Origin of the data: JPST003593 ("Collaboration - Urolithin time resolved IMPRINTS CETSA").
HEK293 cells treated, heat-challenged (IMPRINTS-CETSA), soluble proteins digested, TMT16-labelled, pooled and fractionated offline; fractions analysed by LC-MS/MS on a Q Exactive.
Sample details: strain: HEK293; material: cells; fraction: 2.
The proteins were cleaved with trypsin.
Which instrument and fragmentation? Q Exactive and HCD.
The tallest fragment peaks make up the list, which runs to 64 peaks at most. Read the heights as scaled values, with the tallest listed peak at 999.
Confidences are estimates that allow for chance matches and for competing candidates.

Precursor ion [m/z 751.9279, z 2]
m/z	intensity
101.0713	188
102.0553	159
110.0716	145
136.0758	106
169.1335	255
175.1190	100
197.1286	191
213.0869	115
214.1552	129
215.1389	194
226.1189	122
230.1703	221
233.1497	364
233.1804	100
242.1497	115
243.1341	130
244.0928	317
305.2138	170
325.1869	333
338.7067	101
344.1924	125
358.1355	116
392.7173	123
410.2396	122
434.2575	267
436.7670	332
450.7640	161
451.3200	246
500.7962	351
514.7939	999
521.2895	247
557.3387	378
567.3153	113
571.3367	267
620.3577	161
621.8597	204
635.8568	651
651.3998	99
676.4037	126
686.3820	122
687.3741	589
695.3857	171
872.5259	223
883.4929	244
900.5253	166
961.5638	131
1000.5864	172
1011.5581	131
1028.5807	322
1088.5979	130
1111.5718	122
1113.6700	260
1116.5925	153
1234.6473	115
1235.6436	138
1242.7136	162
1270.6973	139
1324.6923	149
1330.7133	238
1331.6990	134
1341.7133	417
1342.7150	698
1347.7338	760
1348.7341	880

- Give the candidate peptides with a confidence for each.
    [+304.2071]-NREPVQLETL [98%]

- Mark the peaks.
  514.7939 = b6^2 | 635.8568 = b8^2 | 687.3741 = b3-17 | 233.1497 = y2 | 325.1869 = internal-PVQ | 1028.5807 = b6 | 571.3367 = b7^2 | 883.4929 = b5-17 | 872.5259 = a5 | 215.1389 = y2-18 | 101.0713 = immonium Q | 1000.5864 = a6 | 305.2138 = whole tag | 900.5253 = b5 | 1242.7136 = a8 | 450.7640 = b5^2 | 102.0553 = immonium E | 1270.6973 = b8 | 1011.5581 = b6-17 | 676.4037 = a3 | 686.3820 = b9^2 | 567.3153 = internal-PVQLE

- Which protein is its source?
  Small nuclear ribonucleoprotein Sm D1 (SNRPD1, P62314), residues 49 to 58.

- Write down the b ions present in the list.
  b5, b6, b7, b8 and b9.

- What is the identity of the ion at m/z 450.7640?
  That's b5^2 at m/z 450.7640, in other words the first 5 residues (NREPV), charge 2+.

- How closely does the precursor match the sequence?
  Theoretical m/z = 751.9285, thus error = -0.8 ppm.